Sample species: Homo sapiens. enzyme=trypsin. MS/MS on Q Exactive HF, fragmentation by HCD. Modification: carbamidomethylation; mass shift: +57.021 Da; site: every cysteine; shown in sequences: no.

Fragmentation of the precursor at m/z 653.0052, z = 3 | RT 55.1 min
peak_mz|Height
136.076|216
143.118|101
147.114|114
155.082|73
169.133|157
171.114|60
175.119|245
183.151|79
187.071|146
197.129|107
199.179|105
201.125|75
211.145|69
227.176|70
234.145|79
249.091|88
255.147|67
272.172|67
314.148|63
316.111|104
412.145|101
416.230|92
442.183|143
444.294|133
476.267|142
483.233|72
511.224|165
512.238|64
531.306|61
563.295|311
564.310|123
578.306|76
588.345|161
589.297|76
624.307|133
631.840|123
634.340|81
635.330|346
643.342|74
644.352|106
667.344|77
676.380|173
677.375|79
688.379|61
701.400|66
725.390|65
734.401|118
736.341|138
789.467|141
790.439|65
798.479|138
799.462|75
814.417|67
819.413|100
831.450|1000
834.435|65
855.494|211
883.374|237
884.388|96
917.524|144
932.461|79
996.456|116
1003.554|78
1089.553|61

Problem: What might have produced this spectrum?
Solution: TM[+15.9949]YVIPFSM[+15.9949]GPLGSPLSK (99%)

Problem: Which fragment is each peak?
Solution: 147.114: y1+ +K | 234.145: y2+ +S | 531.306: y5+ +SPL | 588.345: y6+ +G | 798.479: y8+ +PL | 855.494: y9+ +G | 1089.553: y11+ +SM[+15.9949] | 667.344: y13++ +PF | 249.091: b2+ +TM[+15.9949] | 511.224: b4+ +YV | 624.307: b5+ +I | 136.076: imm Y

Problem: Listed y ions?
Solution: y1, y2, y5, y6, y8, y9, y11 and y13.

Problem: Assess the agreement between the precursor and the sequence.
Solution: Calculated m/z: 652.9985; error: +10.3 ppm.